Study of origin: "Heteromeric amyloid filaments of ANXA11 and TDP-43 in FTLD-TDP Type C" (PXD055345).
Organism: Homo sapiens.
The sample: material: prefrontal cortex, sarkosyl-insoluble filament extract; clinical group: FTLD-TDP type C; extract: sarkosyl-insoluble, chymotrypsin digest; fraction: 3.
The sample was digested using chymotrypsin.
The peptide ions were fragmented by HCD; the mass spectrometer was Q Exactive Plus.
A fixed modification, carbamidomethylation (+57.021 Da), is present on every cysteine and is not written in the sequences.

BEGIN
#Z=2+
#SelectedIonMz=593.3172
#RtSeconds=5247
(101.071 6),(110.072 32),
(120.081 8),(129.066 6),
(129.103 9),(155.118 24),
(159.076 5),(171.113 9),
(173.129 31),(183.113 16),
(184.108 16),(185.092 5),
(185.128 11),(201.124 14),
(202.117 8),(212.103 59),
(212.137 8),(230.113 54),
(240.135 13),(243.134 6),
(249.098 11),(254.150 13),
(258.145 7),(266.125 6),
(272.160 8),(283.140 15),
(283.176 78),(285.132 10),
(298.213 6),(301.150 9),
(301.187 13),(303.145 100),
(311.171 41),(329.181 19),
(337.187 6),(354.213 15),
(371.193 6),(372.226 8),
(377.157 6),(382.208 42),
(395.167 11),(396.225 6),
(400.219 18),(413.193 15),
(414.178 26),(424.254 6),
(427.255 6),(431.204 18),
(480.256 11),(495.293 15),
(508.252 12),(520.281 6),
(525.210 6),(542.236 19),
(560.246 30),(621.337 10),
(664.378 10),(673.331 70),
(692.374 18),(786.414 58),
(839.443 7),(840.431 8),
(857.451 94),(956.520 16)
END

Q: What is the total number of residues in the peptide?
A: Residue count: 11.

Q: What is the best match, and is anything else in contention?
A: AGTVAILEQHF (prob. 0.99)

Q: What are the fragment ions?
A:
mz,ion
101.071,a2
110.072,H immonium
120.081,F immonium
129.066,b2
159.076,GT internal
171.113,VA internal
173.129,TV-CO internal
183.113,TV-H2O internal
185.128,AI internal
201.124,TV internal
202.117,a3
212.103,b3-H2O
230.113,b3
240.135,GTV-H2O internal
243.134,LE internal
254.150,TVA-H2O internal
258.145,GTV internal
266.125,QH internal
272.160,TVA internal
285.132,y2-H2O
298.213,AIL internal
301.187,a4
303.145,y2
311.171,b4-H2O
329.181,b4
371.193,LEQ internal
372.226,a5
377.157,EQH-H2O internal
382.208,b5-H2O
395.167,EQH internal
400.219,b5
413.193,y3-H2O
414.178,y3-NH3
427.255,AILE internal
431.204,y3
495.293,b6-H2O
508.252,LEQH internal
520.281,y9-H2O²⁺
542.236,y4-H2O
560.246,y4
673.331,y5
786.414,y6
839.443,y7-H2O
840.431,y7-NH3
857.451,y7
956.520,y8

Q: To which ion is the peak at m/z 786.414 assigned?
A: m/z: 786.414 | Ion: y6 | Description: the last 6 residues (ILEQHF), charge 1+

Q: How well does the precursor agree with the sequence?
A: Taking 593.3168 as the calculated m/z, the error equals +0.7 ppm.